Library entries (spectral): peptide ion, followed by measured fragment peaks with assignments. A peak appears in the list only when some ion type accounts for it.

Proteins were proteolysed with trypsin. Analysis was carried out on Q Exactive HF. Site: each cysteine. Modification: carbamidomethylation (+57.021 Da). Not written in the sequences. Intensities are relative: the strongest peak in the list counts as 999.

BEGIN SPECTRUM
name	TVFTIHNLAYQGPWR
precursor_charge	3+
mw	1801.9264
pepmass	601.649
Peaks
173.128 (999) a2
175.118 (45) y1
201.122 (145) b2
249.122 (46) FT internal
252.109 (111) HN internal
458.249 (59) y3
515.270 (237) y4
621.308 (96) y10++
643.330 (126) y5
806.389 (141) y6
877.432 (184) y7
990.511 (63) y8
1104.559 (252) y9
1241.614 (117) y10
END SPECTRUM
Certainty: 99%

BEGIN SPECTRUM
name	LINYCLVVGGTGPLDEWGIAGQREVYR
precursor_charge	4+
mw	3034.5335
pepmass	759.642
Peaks
175.120 (140) y1
199.181 (593) a2
227.175 (326) b2
326.174 (98) PLD internal
341.219 (108) b3
438.144 (144) NYC internal
574.811 (192) y10++
664.311 (319) b5
667.854 (405) y11++
732.372 (768) y12++
777.403 (136) b6
789.885 (561) y13++
894.956 (699) y15++
923.471 (492) y16++
961.484 (143) y8-NH3
1022.502 (142) y19-NH3++
1031.011 (721) y19++
1031.517 (999) y19++ isotope
1080.543 (423) y20++
END SPECTRUM
Certainty: 99%

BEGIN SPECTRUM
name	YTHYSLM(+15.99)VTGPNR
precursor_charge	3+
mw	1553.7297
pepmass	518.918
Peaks
159.076 (33) TG internal
173.129 (424) SL-CO internal
175.119 (204) y1
193.611 (82) y3++
201.123 (84) SL internal
212.102 (54) PN internal
239.115 (44) TH internal
273.136 (71) HY-CO internal
289.160 (47) y2
301.130 (85) HY internal
369.187 (230) y3-NH3
386.214 (201) y3
402.179 (183) b3
426.209 (166) y4-NH3
443.236 (951) y4
527.256 (93) y5-NH3
544.285 (999) y5
565.239 (64) b4
634.264 (78) b5-H2O
643.353 (442) y6
747.343 (246) b6-H2O
765.358 (192) b6
912.395 (90) b7
END SPECTRUM
Certainty: 99%